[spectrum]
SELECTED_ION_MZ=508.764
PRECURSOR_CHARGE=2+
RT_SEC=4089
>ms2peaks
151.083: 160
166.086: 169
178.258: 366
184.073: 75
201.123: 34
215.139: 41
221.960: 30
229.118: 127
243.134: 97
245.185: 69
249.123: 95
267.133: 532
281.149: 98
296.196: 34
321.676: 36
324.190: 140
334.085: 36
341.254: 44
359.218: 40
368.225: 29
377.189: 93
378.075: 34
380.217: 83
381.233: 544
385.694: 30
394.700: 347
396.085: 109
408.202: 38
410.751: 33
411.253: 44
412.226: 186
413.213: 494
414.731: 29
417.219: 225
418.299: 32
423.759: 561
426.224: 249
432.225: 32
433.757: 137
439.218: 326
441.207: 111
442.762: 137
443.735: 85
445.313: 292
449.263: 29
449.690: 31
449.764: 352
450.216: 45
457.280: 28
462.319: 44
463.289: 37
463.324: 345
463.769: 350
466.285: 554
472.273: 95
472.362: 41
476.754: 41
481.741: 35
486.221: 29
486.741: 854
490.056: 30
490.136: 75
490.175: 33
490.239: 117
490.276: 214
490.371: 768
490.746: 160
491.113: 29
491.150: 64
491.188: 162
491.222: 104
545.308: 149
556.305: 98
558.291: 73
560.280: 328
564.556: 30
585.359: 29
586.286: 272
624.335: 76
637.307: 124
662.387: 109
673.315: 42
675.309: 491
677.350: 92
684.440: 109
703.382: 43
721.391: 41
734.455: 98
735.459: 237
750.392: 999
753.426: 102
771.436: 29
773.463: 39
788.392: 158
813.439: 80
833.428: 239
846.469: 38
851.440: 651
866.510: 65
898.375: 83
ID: GTHPPFITF [fairly high, 85%]; or GTHPPFLTF [very low, 15%]
Mass alone cannot separate the I and L versions.
PTMs: none
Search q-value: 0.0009
Residues the ladder does not order: G1-H3
Fragment matches for the first candidate: 166.086 y1; 249.123 y2-H2O; 267.133 y2; 380.217 y3; 417.219 b8-H2O²⁺; 426.224 b8²⁺; 490.239 b5; 624.335 y5; 637.307 b6; 703.382 y6-H2O; 721.391 y6; 750.392 b7; 833.428 b8-H2O; 851.440 b8

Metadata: Taxonomy: Homo sapiens. Recorded for this sample: material: brain tumor tissue; clinical group: medulloblastoma; extract: HLA class I immunoprecipitation (W6/32). No protease was used to prepare these peptides. The mass spectrometer used was Orbitrap Fusion Lumos, with CID as the fragmentation method.